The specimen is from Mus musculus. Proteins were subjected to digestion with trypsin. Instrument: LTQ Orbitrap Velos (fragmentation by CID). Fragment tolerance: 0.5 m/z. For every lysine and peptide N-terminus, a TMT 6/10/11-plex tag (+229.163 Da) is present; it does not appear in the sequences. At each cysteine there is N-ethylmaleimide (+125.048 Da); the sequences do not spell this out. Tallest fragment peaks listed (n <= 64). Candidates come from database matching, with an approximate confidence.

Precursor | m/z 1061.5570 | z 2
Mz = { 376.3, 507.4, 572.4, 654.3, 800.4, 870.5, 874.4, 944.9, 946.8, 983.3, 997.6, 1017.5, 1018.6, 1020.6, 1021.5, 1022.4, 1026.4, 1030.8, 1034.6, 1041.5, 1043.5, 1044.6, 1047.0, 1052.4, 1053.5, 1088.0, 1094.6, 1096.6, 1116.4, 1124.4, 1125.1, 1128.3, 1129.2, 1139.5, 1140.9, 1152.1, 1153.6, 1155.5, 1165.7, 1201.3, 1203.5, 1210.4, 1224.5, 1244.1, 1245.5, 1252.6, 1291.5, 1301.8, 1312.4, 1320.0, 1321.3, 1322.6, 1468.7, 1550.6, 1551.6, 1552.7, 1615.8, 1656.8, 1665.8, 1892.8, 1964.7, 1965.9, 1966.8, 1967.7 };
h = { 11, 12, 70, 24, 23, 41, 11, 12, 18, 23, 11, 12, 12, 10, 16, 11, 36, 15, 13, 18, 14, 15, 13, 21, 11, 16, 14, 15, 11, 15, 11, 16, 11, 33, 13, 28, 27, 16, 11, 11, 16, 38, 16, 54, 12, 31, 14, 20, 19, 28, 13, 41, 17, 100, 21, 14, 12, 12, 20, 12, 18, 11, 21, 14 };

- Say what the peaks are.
  376.3	y1 +K
507.4	y2 +M
654.3	y3 +F
870.5	y5 +SE
983.3	y6 +I
1096.6	y7 +L
1322.6	y9 +PE
1550.6	y10 +C
1665.8	y11 +D
572.4	b3 +NLD
800.4	b4 +C
1026.4	b6 +PE
1139.5	b7 +L
1252.6	b8 +I
1468.7	b10 +SE
1615.8	b11 +F
1052.4	precursor-H2O++
1551.6	y10 iso1

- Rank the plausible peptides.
  NLDCPELISEFMK - firm, 99%

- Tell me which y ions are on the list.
  y1, y2, y3, y5, y6, y7, y9, y10 and y11.